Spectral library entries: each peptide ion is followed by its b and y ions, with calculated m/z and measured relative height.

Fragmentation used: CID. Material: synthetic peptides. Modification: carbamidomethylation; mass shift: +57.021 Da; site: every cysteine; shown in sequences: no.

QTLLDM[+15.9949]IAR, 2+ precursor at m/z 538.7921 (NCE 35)
175.12 12 y1
230.11 7 b2
246.16 18 y2
343.20 4 b3
359.24 14 y3
367.70 10 y6(2+)
424.24 20 y7(2+)
456.28 4 b4
474.76 2 y8(2+)
506.28 32 y4
571.31 5 b5
621.30 100 y5
718.34 1 b6
734.39 32 y6
831.43 6 b7
847.47 21 y7
902.47 4 b8
948.52 3 y8

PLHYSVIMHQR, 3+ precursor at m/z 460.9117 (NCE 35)
174.61 2 b3(2+)
175.12 5 y1
211.14 10 b2
220.62 6 y3(2+)
286.14 12 y4(2+)
299.65 3 b5(2+)
303.18 10 y2
342.68 13 y5(2+)
348.20 13 b3
349.19 4 b6(2+)
392.22 13 y6(2+)
405.73 9 b7(2+)
435.73 6 y7(2+)
440.24 31 y3
471.25 2 b8(2+)
511.27 3 b4
517.27 37 y8(2+)
539.78 4 b9(2+)
571.28 33 y4
585.80 100 y9(2+)
598.30 5 b5
603.81 8 b10(2+)
642.34 13 y10(2+)
684.36 9 y5
697.37 14 b6
783.43 3 y6
810.45 10 b7
870.46 6 y7
941.49 4 b8
1033.52 2 y8

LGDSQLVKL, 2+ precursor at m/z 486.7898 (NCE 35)
171.11 6 b2
260.20 76 y2
286.14 8 b3
359.27 18 y3
373.17 5 b4
401.74 4 y7(2+)
421.24 28 b8(2+)
430.25 6 y8(2+)
472.35 14 y4
501.23 9 b5
600.41 12 y5
614.31 12 b6
687.44 12 y6
713.38 100 b7
802.47 21 y7
841.48 23 b8
859.49 21 y8

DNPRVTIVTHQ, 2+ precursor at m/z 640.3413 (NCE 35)
284.14 16 y2
349.70 2 y6(2+)
385.18 23 y3
399.23 2 y7(2+)
448.25 2 b8(2+)
477.28 1 y8(2+)
483.23 4 b4
484.25 14 y4
498.78 6 b9(2+)
525.81 22 y9(2+)
567.31 65 b10(2+)
582.30 9 b5
582.83 100 y10(2+)
597.34 4 y5
683.35 5 b6
698.38 4 y6
796.43 24 b7
797.45 10 y7
895.50 68 b8
953.55 4 y8
996.55 70 b9
1050.61 2 y9
1133.61 21 b10

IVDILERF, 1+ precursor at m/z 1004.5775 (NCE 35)
322.19 7 y2
328.19 6 b3
441.27 6 b4
451.23 1 y3
554.35 3 b5
564.31 3 y4
677.40 100 y5
683.40 2 b6
792.43 5 y6
839.50 19 b7
891.49 1 y7

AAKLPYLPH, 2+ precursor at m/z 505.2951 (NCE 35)
156.08 3 y1
253.13 25 y2
265.14 5 y4(2+)
271.18 12 b3
313.67 1 y5(2+)
366.21 27 y3
379.23 1 b7(2+)
384.26 74 b4
427.76 8 b8(2+)
434.26 19 y7(2+)
469.78 8 y8(2+)
481.31 3 b5
529.28 3 y4
626.33 100 y5
644.38 4 b6
739.41 29 y6
757.46 21 b7
854.51 5 b8
867.51 1 y7

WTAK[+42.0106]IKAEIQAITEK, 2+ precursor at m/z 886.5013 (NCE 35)
276.16 4 y2
288.13 7 b2
359.17 5 b3
377.20 27 y3
401.74 2 y7(2+)
466.26 1 y8(2+)
485.77 2 b8(2+)
490.29 9 y4
529.28 24 b4
542.31 1 b9(2+)
561.32 15 y5
565.82 4 y10(2+)
606.34 4 b10(2+)
622.37 5 y11(2+)
641.86 15 b11(2+)
642.36 31 b5
689.38 19 y6
698.40 22 b12(2+)
707.42 36 y12(2+)
742.94 61 y13(2+)
748.93 12 b13(2+)
770.46 16 b6
793.46 24 y14(2+)
802.47 26 y7
813.45 15 b14(2+)
841.49 23 b7
931.51 26 y8
970.54 17 b8
1002.55 82 y9
1083.62 16 b9
1130.64 100 y10
1211.68 16 b10
1243.73 53 y11
1282.72 12 b11
1395.80 32 b12
1413.83 8 y12
1484.87 10 y13
1496.85 10 b13
1585.92 2 y14
1625.89 5 b14

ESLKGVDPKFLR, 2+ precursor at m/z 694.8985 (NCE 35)
288.20 1 y2
330.17 1 b3
435.27 3 y3
458.26 2 b4
466.27 4 y8(2+)
515.28 1 b5
530.32 13 y9(2+)
563.37 3 y4
586.86 6 y10(2+)
614.35 4 b6
630.38 9 y11(2+)
660.42 100 y5
729.38 40 b7
775.45 10 y6
874.51 4 y7
931.54 38 y8
1059.63 3 y9
1214.68 2 b11